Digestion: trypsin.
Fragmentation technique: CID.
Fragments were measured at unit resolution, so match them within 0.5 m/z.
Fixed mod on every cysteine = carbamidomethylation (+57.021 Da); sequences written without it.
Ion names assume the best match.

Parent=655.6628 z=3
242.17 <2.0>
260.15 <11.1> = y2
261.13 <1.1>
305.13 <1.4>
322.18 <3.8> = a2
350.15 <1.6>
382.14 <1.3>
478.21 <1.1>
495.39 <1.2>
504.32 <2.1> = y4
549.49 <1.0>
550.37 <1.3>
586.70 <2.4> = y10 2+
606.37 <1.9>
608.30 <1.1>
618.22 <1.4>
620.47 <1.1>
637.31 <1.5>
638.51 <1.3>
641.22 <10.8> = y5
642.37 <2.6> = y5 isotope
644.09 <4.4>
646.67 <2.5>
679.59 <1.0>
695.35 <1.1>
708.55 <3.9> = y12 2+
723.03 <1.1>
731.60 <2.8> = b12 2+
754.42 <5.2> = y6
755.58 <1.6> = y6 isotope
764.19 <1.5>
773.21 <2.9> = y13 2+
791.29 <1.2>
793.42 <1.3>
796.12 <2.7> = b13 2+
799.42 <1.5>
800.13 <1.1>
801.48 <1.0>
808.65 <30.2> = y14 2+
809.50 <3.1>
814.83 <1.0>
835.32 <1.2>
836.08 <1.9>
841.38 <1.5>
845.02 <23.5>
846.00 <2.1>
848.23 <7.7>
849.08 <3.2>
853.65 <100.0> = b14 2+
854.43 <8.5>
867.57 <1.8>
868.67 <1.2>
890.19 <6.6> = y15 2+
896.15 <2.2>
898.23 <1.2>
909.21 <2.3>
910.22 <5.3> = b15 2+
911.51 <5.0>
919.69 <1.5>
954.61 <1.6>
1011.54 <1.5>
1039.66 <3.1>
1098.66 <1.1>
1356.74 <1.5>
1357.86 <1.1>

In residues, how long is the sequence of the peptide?
Its length is 16 residues.

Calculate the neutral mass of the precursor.
Mass (neutral) 1963.967 Da, computed as (m/z − 1.00728) × 3.

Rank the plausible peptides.
WYAEKDFASLLHEDLK
Reliability: 99%

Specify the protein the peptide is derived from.
Small ribosomal subunit protein uS3 (rpsC, A6QJ86), residues 22 to 37.

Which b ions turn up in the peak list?
b12, b13, b14 and b15.

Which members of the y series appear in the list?
y2, y4, y5, y6, y10, y12, y13, y14 and y15.

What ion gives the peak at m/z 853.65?
m/z 853.65 is b14 2+: the first 14 residues (WYAEKDFASLLHED), charge 2+.